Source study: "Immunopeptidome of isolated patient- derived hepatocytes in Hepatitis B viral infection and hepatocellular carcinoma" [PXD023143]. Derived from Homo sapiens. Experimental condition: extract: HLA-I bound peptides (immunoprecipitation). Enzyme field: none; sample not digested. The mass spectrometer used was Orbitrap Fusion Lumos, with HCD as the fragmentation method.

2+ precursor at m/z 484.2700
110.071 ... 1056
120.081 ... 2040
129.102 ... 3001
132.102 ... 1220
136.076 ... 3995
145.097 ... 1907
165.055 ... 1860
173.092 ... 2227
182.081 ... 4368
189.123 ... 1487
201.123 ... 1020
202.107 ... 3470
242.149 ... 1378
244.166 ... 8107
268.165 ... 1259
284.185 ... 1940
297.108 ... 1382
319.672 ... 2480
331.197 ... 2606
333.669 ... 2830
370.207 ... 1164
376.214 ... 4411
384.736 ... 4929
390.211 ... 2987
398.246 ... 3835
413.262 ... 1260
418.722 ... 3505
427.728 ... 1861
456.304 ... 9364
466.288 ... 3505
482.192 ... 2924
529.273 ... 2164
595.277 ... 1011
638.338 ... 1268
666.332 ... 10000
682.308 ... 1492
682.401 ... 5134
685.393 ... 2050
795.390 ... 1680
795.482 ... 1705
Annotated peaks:
132.102: y1
189.123: y2
682.401: y6
795.482: y7
398.246: y7++
529.273: b5
666.332: b6
333.669: b6++
390.211: b7++
418.722: b8++
638.338: a6
110.071: Imm-H
Possible peptides: {"GDLSRHLGL": "secure, 99%"}
Elemental formula: C41H70N14O13
Calculated mass: 966.5247 Da
Precursor error: +0.8 ppm
Explained intensity: 32%
Bonds covered: 6 of 8
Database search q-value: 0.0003
Species: Homo sapiens
Observed mass: 966.525 Da